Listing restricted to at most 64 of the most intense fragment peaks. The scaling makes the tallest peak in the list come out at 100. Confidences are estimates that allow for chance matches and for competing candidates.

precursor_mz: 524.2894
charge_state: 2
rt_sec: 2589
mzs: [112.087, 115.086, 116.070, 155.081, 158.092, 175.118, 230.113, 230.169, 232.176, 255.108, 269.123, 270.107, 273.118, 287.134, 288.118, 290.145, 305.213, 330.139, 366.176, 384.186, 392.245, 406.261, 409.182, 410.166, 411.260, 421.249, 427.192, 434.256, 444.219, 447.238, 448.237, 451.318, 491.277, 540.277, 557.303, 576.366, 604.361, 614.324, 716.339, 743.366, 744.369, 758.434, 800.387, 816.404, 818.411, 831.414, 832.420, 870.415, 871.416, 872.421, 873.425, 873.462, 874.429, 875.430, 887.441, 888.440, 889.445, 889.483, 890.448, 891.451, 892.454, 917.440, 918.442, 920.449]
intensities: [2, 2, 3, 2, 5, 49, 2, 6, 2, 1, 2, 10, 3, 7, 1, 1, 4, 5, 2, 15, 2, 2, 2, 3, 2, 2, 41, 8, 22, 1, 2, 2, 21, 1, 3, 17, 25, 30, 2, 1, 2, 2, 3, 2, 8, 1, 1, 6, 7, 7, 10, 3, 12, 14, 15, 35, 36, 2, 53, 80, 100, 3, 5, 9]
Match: [TMTpro]-EGLPGDR
ID confidence: fairly high
Could also be: nothing close
Formula: C38[13C]7H75N11[15N]2O15; Mass error: -3.7 ppm; Explained intensity: 35%; Cleavages seen: 5 of 6; Source protein: Collagen alpha-2(IV) chain (COL4A2, P08572); Order not fixed by the main ion series: P4-G5
Assignments: 112.087 -> imm R-NH3; 158.092 -> y1-NH3; 175.118 -> y1; 270.107 -> int PGD; 273.118 -> y2-NH3; 290.145 -> y2; 305.213 -> whole tag; 330.139 -> y3-NH3; 406.261 -> a1; 427.192 -> y4-NH3; 434.256 -> b1; 444.219 -> y4; 491.277 -> b2; 540.277 -> y5-NH3; 557.303 -> y5; 576.366 -> a3; 604.361 -> b3; 614.324 -> y6; 758.434 -> b5; 873.462 -> b6

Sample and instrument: Sample organism: Homo sapiens. Proteins were digested with trypsin.